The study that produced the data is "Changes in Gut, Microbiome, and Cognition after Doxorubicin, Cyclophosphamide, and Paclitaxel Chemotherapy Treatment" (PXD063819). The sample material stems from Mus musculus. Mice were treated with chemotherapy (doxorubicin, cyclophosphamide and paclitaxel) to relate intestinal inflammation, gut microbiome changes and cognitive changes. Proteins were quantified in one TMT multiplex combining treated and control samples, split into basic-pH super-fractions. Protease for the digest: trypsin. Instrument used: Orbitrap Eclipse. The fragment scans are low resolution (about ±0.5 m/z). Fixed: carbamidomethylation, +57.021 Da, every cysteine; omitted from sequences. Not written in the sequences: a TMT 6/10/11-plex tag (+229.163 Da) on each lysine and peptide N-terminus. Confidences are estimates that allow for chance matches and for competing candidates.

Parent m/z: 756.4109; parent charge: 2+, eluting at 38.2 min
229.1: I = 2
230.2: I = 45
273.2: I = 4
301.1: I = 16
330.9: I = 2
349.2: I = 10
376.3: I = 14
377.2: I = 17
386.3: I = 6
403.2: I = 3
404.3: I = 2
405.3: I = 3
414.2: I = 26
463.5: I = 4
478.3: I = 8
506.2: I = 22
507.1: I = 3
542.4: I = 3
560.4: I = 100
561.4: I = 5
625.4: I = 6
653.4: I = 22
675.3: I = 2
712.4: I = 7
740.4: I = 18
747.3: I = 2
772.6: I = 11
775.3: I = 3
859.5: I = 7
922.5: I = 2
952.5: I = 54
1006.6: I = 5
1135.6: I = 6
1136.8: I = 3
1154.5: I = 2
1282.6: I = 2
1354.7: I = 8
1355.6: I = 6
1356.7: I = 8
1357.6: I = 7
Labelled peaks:
376.3 y1
463.5 y2
560.4 y3
675.3 y4
772.6 y5
859.5 y6
1006.6 y7
1135.6 y8
377.2 b1
506.2 b2
653.4 b3
740.4 b4
952.5 b6
542.4 y3-H2O
349.2 a1
478.3 a2
625.4 a3
712.4 a4
507.1 b2 13C
561.4 y3 13C
1136.8 y8 13C
Interpretation: FEFSPDPSK (confident)
Modifications: only the fixed ones
Molecular formula: C65[13C]8H108N12[15N]2O20
Monoisotopic mass: 1510.8073 Da
Explained intensity: 68%
Cleavages seen: 8 of 8
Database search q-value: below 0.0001
Protein: Cytochrome P450 4B1 (Cyp4b1, Q64462)
Residues: 474-482
Measured neutral mass: 1510.807 Da
Residues whose order the peaks leave open: none